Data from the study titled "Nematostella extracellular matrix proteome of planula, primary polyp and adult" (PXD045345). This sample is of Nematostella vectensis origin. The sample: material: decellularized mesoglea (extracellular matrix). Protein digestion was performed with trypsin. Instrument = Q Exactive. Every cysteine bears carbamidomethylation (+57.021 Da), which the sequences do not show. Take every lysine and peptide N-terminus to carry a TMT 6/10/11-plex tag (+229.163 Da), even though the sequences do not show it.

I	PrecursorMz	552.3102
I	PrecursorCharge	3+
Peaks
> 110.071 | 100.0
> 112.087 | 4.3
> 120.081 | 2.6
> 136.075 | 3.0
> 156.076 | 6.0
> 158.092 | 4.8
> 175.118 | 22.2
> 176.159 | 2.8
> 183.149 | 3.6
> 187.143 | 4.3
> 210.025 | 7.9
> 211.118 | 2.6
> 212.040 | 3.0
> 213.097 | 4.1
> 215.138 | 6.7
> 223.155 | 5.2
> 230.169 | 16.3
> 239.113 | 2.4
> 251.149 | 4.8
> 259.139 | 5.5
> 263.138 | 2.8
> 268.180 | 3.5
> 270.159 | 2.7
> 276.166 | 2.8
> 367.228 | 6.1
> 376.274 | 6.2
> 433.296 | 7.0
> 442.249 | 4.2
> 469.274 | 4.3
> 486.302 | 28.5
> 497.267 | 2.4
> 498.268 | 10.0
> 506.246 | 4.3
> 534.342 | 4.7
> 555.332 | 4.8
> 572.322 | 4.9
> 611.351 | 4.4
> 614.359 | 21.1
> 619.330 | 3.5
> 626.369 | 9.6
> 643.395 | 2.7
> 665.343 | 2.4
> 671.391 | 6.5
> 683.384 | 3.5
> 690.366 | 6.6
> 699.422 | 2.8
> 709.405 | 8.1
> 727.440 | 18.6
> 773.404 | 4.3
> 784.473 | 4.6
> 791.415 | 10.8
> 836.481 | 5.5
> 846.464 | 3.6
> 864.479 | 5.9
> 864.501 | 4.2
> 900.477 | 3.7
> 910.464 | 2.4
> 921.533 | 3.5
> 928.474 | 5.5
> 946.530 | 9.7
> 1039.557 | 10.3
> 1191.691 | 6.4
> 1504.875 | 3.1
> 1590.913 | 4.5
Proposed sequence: M(+15.99)ELATHIQPITR
Conf.: 99%
Other contenders: -
PTMs: oxidation on M1 | Calculated monoisotopic mass: 1653.9075 Da | Precursor error: +0.8 ppm | Matched intensity: 66% | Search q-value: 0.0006 | Species: Nematostella vectensis | Neutral mass: 1653.909 Da | Order not fixed by the main ion series: M1-E2, P9-I10
Identified fragments:
110.07,imm(H)
112.09,imm(R-NH3)
158.09,y1-NH3
175.12,y1
187.14,internal-IT-CO
211.12,internal-TH-CO
215.14,internal-IT
223.16,internal-HI-CO
230.17,cleaved tag
239.11,internal-TH
251.15,internal-HI
259.14,y2-NH3
276.17,y2
442.25,b2-CH4SO
469.27,y4-NH3
486.30,y4
506.25,b2
555.33,b3-CH4SO
614.36,y5
619.33,b3
626.37,b4-CH4SO
690.37,b4
727.44,y6
773.40,b5-H2O
791.42,b5
864.48,b6-CH4SO
864.50,y7
900.48,a6
910.46,b6-H2O
928.47,b6